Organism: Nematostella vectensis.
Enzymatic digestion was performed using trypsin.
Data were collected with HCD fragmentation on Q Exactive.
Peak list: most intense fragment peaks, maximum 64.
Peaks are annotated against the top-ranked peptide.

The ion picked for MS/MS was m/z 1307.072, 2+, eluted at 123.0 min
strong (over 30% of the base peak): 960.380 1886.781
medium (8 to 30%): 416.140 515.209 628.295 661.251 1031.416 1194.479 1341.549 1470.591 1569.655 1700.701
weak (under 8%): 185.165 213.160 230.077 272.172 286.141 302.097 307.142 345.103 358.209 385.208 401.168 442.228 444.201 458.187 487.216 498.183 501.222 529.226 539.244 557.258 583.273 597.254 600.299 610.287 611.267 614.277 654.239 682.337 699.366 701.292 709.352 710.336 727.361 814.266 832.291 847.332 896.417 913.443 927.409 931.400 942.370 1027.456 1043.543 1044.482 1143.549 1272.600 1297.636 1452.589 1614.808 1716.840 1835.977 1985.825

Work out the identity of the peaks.
307.142 (y2), 444.201 (y3), 501.222 (y4), 661.251 (y5), 847.332 (y6), 960.380 (y7), 1031.416 (y8), 1194.479 (y9), 1341.549 (y10), 1470.591 (y11), 1569.655 (y12), 1700.701 (y13), 1886.781 (y14), 213.160 (b2), 442.228 (b4), 557.258 (b5), 628.295 (b6), 727.361 (b7), 913.443 (b8), 1044.482 (b9), 1143.549 (b10), 1272.600 (b11), 1452.589 (y11-H2O), 539.244 (b5-H2O), 610.287 (b6-H2O), 611.267 (b6-NH3), 709.352 (b7-H2O), 710.336 (b7-NH3), 896.417 (b8-NH3), 1027.456 (b9-NH3), 185.165 (a2), 600.299 (a6), 699.366 (a7), 230.077 (internal ND), 286.141 (internal DAV), 302.097 (internal DDA), 345.103 (internal NDD), 401.168 (internal DDAV), 416.140 (internal NDDA), 458.187 (internal INDD)

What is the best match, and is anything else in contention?
1. VINDDAVWMVEFYAP(ox)WC(cam)GHC(cam)K, 0.85
2. VINDDAVWMVEFYAPW(ox)C(cam)GHC(cam)K, 0.15
Localization is not certain.

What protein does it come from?
protein disulfide-isomerase (NEMVEDRAFT_v1g117546, A7SGL1), residues 26 to 46.